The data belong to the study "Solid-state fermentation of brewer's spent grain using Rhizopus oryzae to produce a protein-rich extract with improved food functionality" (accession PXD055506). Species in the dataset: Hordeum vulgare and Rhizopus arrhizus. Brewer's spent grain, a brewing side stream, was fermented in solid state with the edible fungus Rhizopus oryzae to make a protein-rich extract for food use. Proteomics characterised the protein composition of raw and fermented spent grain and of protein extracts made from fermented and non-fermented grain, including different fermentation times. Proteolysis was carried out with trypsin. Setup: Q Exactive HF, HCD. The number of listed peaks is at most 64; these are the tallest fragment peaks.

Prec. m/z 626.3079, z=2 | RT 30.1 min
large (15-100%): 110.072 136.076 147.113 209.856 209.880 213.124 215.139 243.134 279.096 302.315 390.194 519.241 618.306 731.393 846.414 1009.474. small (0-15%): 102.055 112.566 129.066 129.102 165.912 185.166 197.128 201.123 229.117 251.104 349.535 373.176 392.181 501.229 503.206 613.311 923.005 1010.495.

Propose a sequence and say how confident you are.
- EIYDIVENEK | 0.99

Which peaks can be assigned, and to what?
a1 (102.055) | y1-18 (129.102) | immonium Y (136.076) | y1 (147.113) | int. DI-28 (201.123) | a2 (215.139) | int. DI (229.117) | b2 (243.134) | int. YD-28 (251.104) | int. YD (279.096) | y3-17 (373.176) | y3 (390.194) | int. IYD (392.181) | y4-18 (501.229) | b4-18 (503.206) | y4 (519.241) | y5 (618.306) | y6 (731.393) | y7 (846.414) | y8 (1009.474)